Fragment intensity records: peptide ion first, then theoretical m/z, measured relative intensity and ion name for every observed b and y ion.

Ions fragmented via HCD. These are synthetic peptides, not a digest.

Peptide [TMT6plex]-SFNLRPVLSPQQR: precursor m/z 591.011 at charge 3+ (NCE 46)
578.3136=1.00 = b(3)
924.5261=0.74 = y(8)
175.1190=0.68 = y(1)
464.2707=0.63 = b(2)
317.2022=0.37 = b(1)
528.2889=0.30 = y(4)
691.3976=0.30 = b(4)
728.4050=0.30 = y(6)
615.3209=0.27 = y(5)
522.3136=0.24 = b(7)++
622.3716=0.22 = b(9)++
424.2530=0.19 = b(5)++
578.8557=0.17 = b(8)++
827.4734=0.11 = y(7)
303.1775=0.10 = y(2)
431.2361=0.05 = y(3)
472.7794=0.05 = b(6)++
1043.6199=0.04 = b(7)
264.6481=0.03 = y(4)++
540.8173=0.02 = y(9)++
734.9273=0.02 = b(11)++
798.9566=0.02 = b(12)++
847.4988=0.02 = b(5)
308.1641=0.01 = y(5)++

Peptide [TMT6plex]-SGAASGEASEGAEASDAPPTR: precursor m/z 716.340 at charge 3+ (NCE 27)
470.2722=1.00 = y(4)
743.3682=0.29 = y(7)
860.4312=0.29 = b(8)
814.4053=0.24 = y(8)
541.3093=0.22 = y(5)
943.4479=0.20 = y(9)
789.3940=0.19 = b(7)
1071.5065=0.16 = y(11)
1076.5057=0.15 = b(10)
947.4631=0.14 = b(9)
516.2979=0.13 = b(4)
656.3362=0.13 = y(6)
660.3514=0.07 = b(6)
1133.5272=0.07 = b(11)
1014.4850=0.06 = y(10)
373.2194=0.05 = y(3)
1204.5643=0.05 = b(12)
175.1190=0.03 = y(1)

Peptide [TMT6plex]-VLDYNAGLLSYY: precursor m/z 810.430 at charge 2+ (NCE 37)
962.5145=1.00 = b(7)
557.3496=0.48 = b(3)
834.4559=0.39 = b(5)
1075.5985=0.27 = b(8)
720.4130=0.24 = b(4)
905.4930=0.21 = b(6)
329.2386=0.11 = b(1)
345.1445=0.10 = y(2)
442.3227=0.10 = b(2)
182.0812=0.05 = y(1)
1188.6826=0.04 = b(9)

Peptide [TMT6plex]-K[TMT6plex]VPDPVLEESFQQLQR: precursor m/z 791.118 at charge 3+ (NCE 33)
449.7917=1.00 = b(4)++
1473.7697=0.19 = y(12)
547.8524=0.09 = b(6)++
343.7519=0.07 = b(2)++
1277.6484=0.06 = y(10)
604.3943=0.05 = b(7)++
1164.5643=0.05 = y(9)
498.3181=0.04 = b(5)++
668.9156=0.04 = b(8)++
898.5762=0.04 = b(4)
906.4792=0.04 = y(7)
1035.5217=0.04 = y(8)
175.1190=0.03 = y(1)
294.2177=0.03 = b(1)++
733.4370=0.03 = b(9)++
587.4281=0.02 = b(1)
672.3787=0.02 = y(5)
686.4965=0.02 = b(2)
776.9530=0.02 = b(10)++
819.4471=0.02 = y(6)
303.1775=0.01 = y(2)
544.3202=0.01 = y(4)
1685.8494=0.01 = y(14)

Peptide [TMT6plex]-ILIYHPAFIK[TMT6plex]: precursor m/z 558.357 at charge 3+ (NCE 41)
569.4224=1.00 = b(3)
456.3383=0.81 = b(2)
732.4857=0.59 = b(4)
376.2757=0.57 = y(1)
636.4282=0.46 = y(3)
343.2543=0.36 = b(1)
489.3598=0.36 = y(2)
707.4653=0.34 = y(4)
804.5181=0.26 = y(5)
435.2760=0.07 = b(5)++
869.5446=0.06 = b(5)
402.7627=0.02 = y(5)++
483.8023=0.02 = b(6)++
519.3209=0.02 = b(7)++
471.2921=0.01 = y(6)++

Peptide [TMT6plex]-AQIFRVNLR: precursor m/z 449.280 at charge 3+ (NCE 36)
429.2659=1.00 = b(2)
175.1190=0.50 = y(1)
529.8190=0.48 = b(7)++
542.3500=0.46 = b(3)
501.3144=0.40 = y(4)
301.2073=0.24 = b(1)
402.2459=0.23 = y(3)
423.2634=0.18 = b(5)++
586.3611=0.13 = b(8)++
523.3169=0.11 = y(8)++
689.4184=0.11 = b(4)
288.2030=0.07 = y(2)
459.2876=0.07 = y(7)++
472.7976=0.06 = b(6)++
402.7456=0.04 = y(6)++
329.2114=0.03 = y(5)++
804.4839=0.03 = y(6)

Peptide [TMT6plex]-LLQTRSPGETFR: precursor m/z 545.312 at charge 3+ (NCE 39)
175.1190=1.00 = y(1)
606.3509=0.55 = b(9)++
343.2543=0.52 = b(1)
421.2765=0.52 = b(5)++
456.3383=0.52 = b(2)
706.3519=0.49 = y(6)
353.6796=0.37 = y(6)++
423.2350=0.37 = y(3)
584.3969=0.31 = b(3)
793.3839=0.27 = y(7)
656.8748=0.25 = b(10)++
609.2991=0.24 = y(5)
541.8296=0.19 = b(8)++
464.7925=0.15 = b(6)++
646.3413=0.15 = y(11)++
730.4089=0.12 = b(11)++
322.1874=0.11 = y(2)
685.4446=0.08 = b(4)
552.2776=0.06 = y(4)
475.2462=0.05 = y(8)++
525.7700=0.05 = y(9)++
589.7993=0.05 = y(10)++
397.1956=0.04 = y(7)++
513.3189=0.01 = b(7)++

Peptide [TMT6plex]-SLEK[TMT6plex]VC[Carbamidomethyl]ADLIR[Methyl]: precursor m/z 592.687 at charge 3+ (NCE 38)
681.3786=1.00 = b(8)++
189.1346=0.46 = y(1)
415.3027=0.39 = y(3)
737.9207=0.27 = b(9)++
458.7970=0.11 = b(4)++
508.3312=0.10 = b(5)++
794.4626=0.10 = b(10)++
588.3466=0.08 = b(6)++
317.2022=0.07 = b(1)
559.3289=0.07 = b(3)
609.3655=0.07 = y(8)++
730.4288=0.06 = y(10)++
623.8651=0.05 = b(7)++
673.8868=0.05 = y(9)++
761.3975=0.05 = y(6)
430.2863=0.04 = b(2)
530.3297=0.03 = y(4)
601.3668=0.03 = y(5)
860.4658=0.03 = y(7)
302.2187=0.02 = y(2)

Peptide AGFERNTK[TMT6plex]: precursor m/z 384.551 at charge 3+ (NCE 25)
540.8036=1.00 = y(7)++
512.2928=0.48 = y(6)++
438.7587=0.30 = y(5)++
376.2757=0.18 = y(1)
374.2374=0.10 = y(4)++
129.0659=0.08 = b(2)
477.3234=0.02 = y(2)
591.3663=0.02 = y(3)
276.1343=0.01 = b(3)

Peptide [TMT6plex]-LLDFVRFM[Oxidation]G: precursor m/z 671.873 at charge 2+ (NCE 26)
571.3653=1.00 = b(3)
772.3810=0.74 = y(6)
343.2543=0.26 = b(1)
1000.4921=0.25 = y(8)
487.3052=0.22 = b(6)++
817.5021=0.19 = b(5)
718.4337=0.18 = b(4)
887.4080=0.17 = y(7)
456.3383=0.15 = b(2)
634.3572=0.14 = b(8)++
370.1431=0.07 = y(3)
223.0747=0.06 = y(2)

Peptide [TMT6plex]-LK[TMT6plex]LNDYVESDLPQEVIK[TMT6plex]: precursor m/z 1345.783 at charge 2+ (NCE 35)
376.2757=1.00 = y(1)
942.5822=0.94 = y(6)
1042.6661=0.85 = b(5)
489.3598=0.52 = y(2)
1055.6663=0.52 = y(7)
818.4534=0.51 = b(10)++
1635.8994=0.48 = b(10)
588.4282=0.37 = y(3)
700.5121=0.37 = b(2)
874.9954=0.27 = b(11)++
1205.7294=0.23 = b(6)
927.6392=0.19 = b(4)
1304.7979=0.19 = b(7)
1433.8405=0.18 = b(8)
717.4708=0.17 = y(4)
1257.7252=0.17 = y(9)
1748.9835=0.17 = b(11)
343.2543=0.12 = b(1)
813.5963=0.12 = b(3)
1052.0724=0.12 = b(14)++
1174.6593=0.10 = y(16)++
1648.8995=0.10 = y(12)
1386.7678=0.09 = y(10)
1101.6066=0.08 = b(15)++
1170.6931=0.07 = y(8)
987.5510=0.06 = b(13)++
1485.8362=0.05 = y(11)
845.5294=0.04 = y(5)
923.5217=0.04 = b(12)++

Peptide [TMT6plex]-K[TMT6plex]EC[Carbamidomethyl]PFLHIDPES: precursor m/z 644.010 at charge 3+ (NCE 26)
799.9419=1.00 = b(9)++
332.1452=0.73 = y(3)
685.8864=0.55 = b(7)++
617.3569=0.44 = b(6)++
742.4284=0.18 = b(8)++
447.1722=0.16 = y(4)
560.8149=0.11 = b(5)++
438.7543=0.04 = b(3)++
358.7390=0.03 = b(2)++
697.3151=0.03 = y(6)
1233.7065=0.03 = b(6)
235.0925=0.02 = y(2)
560.2562=0.01 = y(5)
716.4707=0.01 = b(2)
912.9896=0.01 = b(11)++